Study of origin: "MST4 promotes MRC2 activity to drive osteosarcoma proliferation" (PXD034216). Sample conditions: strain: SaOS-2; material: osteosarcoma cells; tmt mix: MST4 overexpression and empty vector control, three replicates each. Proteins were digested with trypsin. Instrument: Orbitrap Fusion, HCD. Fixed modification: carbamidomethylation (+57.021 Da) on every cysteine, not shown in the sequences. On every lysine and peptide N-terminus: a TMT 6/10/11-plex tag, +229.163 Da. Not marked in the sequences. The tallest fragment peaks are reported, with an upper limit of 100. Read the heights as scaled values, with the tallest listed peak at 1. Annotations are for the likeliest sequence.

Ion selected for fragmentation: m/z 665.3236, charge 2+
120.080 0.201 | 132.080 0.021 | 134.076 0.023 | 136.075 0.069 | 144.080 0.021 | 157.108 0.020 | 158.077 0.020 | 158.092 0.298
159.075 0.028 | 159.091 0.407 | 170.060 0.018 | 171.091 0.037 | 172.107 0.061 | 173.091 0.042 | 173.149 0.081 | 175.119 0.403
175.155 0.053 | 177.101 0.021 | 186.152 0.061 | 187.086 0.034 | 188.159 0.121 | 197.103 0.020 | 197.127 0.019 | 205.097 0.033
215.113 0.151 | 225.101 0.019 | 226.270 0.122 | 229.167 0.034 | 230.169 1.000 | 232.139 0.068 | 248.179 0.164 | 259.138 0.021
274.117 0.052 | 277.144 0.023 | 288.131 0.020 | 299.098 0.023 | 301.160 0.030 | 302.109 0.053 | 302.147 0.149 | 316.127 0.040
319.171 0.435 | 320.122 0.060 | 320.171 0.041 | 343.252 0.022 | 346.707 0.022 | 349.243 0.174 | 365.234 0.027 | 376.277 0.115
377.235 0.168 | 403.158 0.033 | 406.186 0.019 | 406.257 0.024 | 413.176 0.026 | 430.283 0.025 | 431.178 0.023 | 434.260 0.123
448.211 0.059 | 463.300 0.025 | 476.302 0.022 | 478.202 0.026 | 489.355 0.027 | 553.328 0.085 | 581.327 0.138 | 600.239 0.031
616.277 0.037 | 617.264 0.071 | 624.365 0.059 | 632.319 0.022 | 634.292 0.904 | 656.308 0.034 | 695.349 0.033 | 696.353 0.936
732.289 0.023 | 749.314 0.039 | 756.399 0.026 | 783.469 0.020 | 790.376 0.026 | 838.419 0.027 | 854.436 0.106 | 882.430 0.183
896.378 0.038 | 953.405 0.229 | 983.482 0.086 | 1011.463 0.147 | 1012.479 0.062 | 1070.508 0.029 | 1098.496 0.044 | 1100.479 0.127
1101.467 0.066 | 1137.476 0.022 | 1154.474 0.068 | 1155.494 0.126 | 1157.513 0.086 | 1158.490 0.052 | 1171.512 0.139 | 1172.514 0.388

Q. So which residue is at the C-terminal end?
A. That is arginine (R).

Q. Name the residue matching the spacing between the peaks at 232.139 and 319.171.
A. The observed gap, 87.032, agrees with the residue mass of serine (S), 87.032.

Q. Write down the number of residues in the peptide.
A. 9 residues in total.

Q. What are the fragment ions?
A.
175.119 → y1 +R
232.139 → y2 +G
319.171 → y3 +S
448.211 → y4 +E
634.292 → y5 +W
749.314 → y6 +D
896.378 → y7 +F
953.405 → y8 +G
377.235 → b1 +F
434.260 → b2 +G
581.327 → b3 +F
696.353 → b4 +D
882.430 → b5 +W
1011.463 → b6 +E
1098.496 → b7 +S
157.108 → y1-H2O
158.092 → y1-NH3
215.113 → y2-NH3
301.160 → y3-H2O
302.147 → y3-NH3
431.178 → y4-NH3
616.277 → y5-H2O
617.264 → y5-NH3
732.289 → y6-NH3
349.243 → a1
406.257 → a2
553.328 → a3
854.436 → a5
983.482 → a6
1070.508 → a7
656.308 → p-H2O^2
177.101 → internal-GF-CO
205.097 → internal-GF
288.131 → internal-WE-CO
316.127 → internal-WE
320.122 → internal-GFD
403.158 → internal-WES
120.080 → imm. F
159.091 → imm. W
230.169 → whole tag

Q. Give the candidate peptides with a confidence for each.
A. FGFDWESGR (99%)

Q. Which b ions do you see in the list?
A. b1, b2, b3, b4, b5, b6 and b7.

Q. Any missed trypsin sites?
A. No site was missed.

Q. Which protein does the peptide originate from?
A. Ubiquitin carboxyl-terminal hydrolase 24 (USP24, Q9UPU5), residues 1888 to 1896.